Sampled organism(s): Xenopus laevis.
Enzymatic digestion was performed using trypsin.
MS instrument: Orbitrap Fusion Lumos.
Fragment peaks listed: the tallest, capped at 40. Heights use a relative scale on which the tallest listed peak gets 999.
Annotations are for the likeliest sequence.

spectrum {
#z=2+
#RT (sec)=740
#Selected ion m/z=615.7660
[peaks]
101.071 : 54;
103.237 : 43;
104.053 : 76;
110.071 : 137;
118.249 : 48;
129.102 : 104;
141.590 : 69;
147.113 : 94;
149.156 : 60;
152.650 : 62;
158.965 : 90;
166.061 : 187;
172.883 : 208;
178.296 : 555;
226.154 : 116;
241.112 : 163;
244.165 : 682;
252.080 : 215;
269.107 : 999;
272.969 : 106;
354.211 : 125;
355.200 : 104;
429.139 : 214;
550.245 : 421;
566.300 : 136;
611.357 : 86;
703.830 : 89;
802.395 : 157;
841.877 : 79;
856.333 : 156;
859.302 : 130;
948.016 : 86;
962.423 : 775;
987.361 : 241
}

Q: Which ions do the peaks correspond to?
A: y1 +K 147.113; y2 +P 244.165; y7 802.395; y8 +C(cam) 962.423; y9^2 +H 550.245; b2 +MH 269.107; b3 +C(cam) 429.139; b7 859.302; b8 +Q 987.361; y1-H2O 129.102; y2-H2O 226.154; y3-H2O 354.211; y3-NH3 355.200; a2 241.112; immonium Q 101.071; immonium M 104.053; immonium H 110.071

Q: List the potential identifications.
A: MHC(cam)SDEVQPK (0.99)

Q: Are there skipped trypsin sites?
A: None present.

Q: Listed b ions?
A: b2, b3, b7 and b8.

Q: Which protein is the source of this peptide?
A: Zygotic DNA replication licensing factor mcm6-A (zmcm6-a, Q498J7), residues 635 to 644 (other genes whose proteins hold it: 5).